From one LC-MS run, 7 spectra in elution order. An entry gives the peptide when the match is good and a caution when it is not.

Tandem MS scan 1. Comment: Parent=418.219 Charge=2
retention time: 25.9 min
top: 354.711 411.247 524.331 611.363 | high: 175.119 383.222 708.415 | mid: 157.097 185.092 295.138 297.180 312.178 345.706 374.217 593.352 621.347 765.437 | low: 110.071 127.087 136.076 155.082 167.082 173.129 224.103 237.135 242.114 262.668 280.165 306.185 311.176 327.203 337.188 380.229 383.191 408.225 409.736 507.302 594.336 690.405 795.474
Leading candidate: no confident match

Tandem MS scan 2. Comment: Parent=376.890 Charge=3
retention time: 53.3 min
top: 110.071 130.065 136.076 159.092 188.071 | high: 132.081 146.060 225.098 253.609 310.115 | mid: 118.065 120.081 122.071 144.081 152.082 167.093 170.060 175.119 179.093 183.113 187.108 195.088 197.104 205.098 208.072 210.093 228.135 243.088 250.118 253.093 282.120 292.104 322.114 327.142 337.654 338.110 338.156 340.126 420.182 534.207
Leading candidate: none found

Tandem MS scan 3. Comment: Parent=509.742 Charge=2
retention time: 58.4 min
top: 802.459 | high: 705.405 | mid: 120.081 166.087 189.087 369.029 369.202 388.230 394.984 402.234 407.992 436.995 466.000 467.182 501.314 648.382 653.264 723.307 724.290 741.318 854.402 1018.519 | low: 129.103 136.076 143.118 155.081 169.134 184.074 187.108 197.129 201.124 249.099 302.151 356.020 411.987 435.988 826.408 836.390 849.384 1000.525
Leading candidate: no reliable match
Some peaks fit a peptide that may have been co-isolated: DTPGFIVNR/2 at m/z 509.77, with 388.230 [y3]; 501.314 [y4]; 648.382 [y5]; 705.405 [y6]; 802.459 [y7]

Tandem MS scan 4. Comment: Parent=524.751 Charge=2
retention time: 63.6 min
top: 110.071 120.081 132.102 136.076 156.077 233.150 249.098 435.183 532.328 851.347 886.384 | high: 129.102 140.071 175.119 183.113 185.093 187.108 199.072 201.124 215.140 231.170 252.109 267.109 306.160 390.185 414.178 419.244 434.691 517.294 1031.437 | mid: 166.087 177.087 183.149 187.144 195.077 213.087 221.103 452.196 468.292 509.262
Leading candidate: EHFSSEVTI - 0.70; alternatively something else - 0.30
Assignments: 132.102 [y1]; 233.150 [y2]; 267.109 [b2]; 414.178 [b3]; 215.140 [y2-H2O]; 249.098 [b2-H2O]; 110.071 [imm H]; 120.081 [imm F]

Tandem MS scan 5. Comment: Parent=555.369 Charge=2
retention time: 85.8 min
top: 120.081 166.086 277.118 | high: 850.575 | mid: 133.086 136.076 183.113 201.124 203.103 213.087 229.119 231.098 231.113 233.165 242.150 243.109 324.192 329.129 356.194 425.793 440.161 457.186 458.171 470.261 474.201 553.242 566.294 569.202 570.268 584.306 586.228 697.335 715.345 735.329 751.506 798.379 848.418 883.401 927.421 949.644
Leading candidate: VPKTLVLVVAA - 0.45; alternatively something else - 0.55
Assignments: 751.506 [b7]; 850.575 [b8]; 425.793 [b8++]; 949.644 [b9]; 242.150 [y3-H2O]

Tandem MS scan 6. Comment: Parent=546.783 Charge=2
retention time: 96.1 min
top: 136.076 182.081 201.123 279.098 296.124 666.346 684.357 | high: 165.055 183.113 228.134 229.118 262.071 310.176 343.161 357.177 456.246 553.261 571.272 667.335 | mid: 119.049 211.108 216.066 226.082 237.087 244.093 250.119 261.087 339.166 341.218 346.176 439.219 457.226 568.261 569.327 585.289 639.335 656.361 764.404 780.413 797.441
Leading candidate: EVVENLLNY - 0.98
Modified residues: none
Intensity explained: 76%
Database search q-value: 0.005
Assignments: 182.081 [y1]; 296.124 [y2]; 229.118 [b2]; 457.226 [b4]; 571.272 [b5]; 684.357 [b6]; 797.441 [b7]; 279.098 [y2-NH3]; 211.108 [b2-H2O]; 310.176 [b3-H2O]; 439.219 [b4-H2O]; 553.261 [b5-H2O]; 666.346 [b6-H2O]; 667.335 [b6-NH3]; 780.413 [b7-NH3]; 201.123 [a2]; 656.361 [a6]; 226.082 [internal-EN-H2O]; 228.134 [internal-NL]; 244.093 [internal-EN]; 339.166 [internal-ENL-H2O]; 341.218 [internal-NLL]; 343.161 [internal-VEN]; 357.177 [internal-ENL]; 456.246 [internal-VENL]; 136.076 [imm Y]

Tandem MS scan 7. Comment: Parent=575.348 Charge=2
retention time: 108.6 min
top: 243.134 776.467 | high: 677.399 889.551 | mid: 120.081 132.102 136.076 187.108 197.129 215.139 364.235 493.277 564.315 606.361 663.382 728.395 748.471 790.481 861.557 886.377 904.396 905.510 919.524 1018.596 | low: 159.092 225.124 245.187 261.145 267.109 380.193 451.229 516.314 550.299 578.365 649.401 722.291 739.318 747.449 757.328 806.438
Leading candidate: unidentified

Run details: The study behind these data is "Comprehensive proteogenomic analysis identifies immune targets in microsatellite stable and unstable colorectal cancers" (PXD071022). The sample was obtained from Homo sapiens. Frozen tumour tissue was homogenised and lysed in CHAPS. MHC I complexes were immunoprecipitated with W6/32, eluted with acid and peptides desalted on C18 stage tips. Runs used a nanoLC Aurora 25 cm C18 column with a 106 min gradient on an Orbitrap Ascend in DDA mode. Sample conditions: material: primary tumor tissue (colon); clinical group: colorectal adenocarcinoma; extract: HLA class I peptides (W6/32 immunoprecipitation). Peptides analyzed as is, no protease digest. Instrument of acquisition: Orbitrap Ascend.